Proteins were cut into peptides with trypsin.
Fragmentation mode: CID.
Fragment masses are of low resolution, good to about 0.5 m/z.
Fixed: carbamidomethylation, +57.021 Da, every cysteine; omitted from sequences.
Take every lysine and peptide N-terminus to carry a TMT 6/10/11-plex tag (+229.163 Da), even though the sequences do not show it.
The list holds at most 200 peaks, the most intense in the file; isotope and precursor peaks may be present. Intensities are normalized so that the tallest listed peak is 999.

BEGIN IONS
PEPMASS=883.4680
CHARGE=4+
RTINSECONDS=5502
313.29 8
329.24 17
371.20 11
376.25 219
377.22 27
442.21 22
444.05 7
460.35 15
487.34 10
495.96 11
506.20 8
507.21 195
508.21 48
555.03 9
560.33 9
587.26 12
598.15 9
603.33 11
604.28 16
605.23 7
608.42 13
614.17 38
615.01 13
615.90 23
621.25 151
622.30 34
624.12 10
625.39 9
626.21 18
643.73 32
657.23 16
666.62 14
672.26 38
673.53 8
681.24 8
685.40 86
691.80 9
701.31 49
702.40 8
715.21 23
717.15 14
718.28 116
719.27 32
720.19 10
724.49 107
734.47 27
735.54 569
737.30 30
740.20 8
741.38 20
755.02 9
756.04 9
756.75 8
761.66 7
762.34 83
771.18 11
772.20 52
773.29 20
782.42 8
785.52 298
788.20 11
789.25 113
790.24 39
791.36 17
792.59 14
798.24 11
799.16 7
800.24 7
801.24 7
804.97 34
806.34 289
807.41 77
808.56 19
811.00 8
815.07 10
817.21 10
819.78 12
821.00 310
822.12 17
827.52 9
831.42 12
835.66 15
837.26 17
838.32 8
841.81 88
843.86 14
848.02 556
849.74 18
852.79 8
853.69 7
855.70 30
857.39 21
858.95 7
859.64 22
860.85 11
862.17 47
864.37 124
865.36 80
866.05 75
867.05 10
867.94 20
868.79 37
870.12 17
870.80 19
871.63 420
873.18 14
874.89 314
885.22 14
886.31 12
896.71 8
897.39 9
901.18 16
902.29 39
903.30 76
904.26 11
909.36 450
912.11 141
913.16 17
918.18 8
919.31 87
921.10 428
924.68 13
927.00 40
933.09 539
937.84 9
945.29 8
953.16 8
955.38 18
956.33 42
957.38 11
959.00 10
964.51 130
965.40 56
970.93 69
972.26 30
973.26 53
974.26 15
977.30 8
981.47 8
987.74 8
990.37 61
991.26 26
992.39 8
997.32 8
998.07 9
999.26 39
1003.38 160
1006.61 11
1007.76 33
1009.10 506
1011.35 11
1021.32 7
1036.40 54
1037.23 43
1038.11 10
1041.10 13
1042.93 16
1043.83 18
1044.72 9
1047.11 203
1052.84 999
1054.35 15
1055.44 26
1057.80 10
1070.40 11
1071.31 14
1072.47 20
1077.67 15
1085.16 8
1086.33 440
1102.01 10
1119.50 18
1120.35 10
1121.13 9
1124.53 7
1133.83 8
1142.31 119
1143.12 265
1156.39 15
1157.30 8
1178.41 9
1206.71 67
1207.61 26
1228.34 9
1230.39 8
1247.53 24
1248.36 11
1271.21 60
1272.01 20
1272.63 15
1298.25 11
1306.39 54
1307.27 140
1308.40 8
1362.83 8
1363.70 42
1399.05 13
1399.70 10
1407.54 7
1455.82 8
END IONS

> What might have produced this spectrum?
EVEQNLERDQVASLSSGVIQEALANNMK - very strong

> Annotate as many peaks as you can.
735.54 is y4 or b10 2+; 1086.33 is b18 2+; 921.10 is b14 2+; 821.00 is b12 2+ or y21 3+; 785.52 is b11 2+; 806.34 is y5; 376.25 is y1; 507.21 is y2; 621.25 is y3; 912.11 is b14-H2O 2+; 964.51 is b15 2+; 864.37 is b13 2+; 1142.31 is b19 2+; 718.28 is y4-NH3; 789.25 is y5-NH3; 919.31 is y6; 807.41 is y5 isotope; 1206.71 is b20 2+; 1271.21 is b21 2+; 1036.40 is b17 2+; 508.21 is y2 isotope; 790.24 is y5-NH3 isotope; 622.30 is y3 isotope; 719.27 is y4-NH3 isotope; 377.22 is y1 isotope; 1247.53 is y9; 715.21 is b4; 1248.36 is y9 isotope

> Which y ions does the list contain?
y1, y2, y3, y5, y6 and y9.